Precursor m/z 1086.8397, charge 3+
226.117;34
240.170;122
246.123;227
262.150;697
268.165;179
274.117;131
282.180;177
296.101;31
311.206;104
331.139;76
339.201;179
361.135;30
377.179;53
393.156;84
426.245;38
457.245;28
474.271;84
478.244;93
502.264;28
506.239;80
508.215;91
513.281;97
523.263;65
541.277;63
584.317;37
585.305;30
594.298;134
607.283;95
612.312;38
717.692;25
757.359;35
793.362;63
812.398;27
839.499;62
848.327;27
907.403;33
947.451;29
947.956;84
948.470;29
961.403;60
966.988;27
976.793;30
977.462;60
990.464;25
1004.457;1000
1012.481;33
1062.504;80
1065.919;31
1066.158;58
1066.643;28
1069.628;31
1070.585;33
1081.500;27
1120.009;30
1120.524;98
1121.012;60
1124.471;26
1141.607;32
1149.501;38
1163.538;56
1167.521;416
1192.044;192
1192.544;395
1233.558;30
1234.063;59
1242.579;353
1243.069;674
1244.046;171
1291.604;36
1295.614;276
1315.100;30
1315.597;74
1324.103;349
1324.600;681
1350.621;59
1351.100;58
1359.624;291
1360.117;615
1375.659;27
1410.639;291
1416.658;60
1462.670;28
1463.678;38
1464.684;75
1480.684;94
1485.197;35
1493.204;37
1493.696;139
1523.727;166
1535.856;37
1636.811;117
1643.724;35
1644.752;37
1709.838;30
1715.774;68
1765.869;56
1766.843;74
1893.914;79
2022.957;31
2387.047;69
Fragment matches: 262.150 (y2), 377.179 (y3), 508.215 (y4), 607.283 (y5), 793.362 (y6), 907.403 (y7), 1004.457 (y8), 1167.521 (y9), 1295.614 (y10), 1410.639 (y11), 1523.727 (y12), 1636.811 (y13), 1765.869 (y14), 1893.914 (y16), 947.451 (y16++), 2022.957 (y17), 1062.504 (y18++), 1120.009 (y19++), 1163.538 (y20++), 1192.044 (y21++), 1242.579 (y22++), 1324.103 (y23++), 1359.624 (y24++), 1464.684 (y26++), 976.793 (y26+++), 1493.204 (y27++), 274.117 (b2), 331.139 (b3), 541.277 (b5), 612.312 (b6), 1233.558 (b23++), 1149.501 (y9-H2O), 1234.063 (y22-NH3++), 1315.100 (y23-H2O++), 1315.597 (y23-NH3++), 1350.621 (y24-H2O++), 1351.100 (y24-NH3++), 523.263 (b5-H2O), 594.298 (b6-H2O), 757.359 (b7-H2O), 246.123 (a2), 513.281 (a5), 584.317 (a6), 268.165 (int(GPI)), 282.180 (int(PIA)), 339.201 (int(GPIA)), 361.135 (int(TGSD)), 1192.544 (y21++ isotope), 1324.600 (y23++ isotope), 1360.117 (y24++ isotope)
Proposed peptide: SWGPIAYTGSDTEGAELIDKYPNWVMDSR (99%)
Molecular formula: C145H212N36O48S; Share of listed intensity explained: 72%; Backbone bonds with an ion: 24 of 28; From protein: Ornithine carbamoyltransferase (Moth_1996, Q2RGZ7); Residues: 243-271; Organism: Moorella thermoacetica; Neutral mass: 3257.497 Da

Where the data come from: The sample derives from Moorella thermoacetica ATCC 39073. Experimental condition: strain: ATCC 39073; material: spores; treatment: sporulation at 55 °C; medium: meat liver agar; extract: total spore protein extract. The protease used was trypsin. Instrument: Exactive Plus (fragmentation by HCD).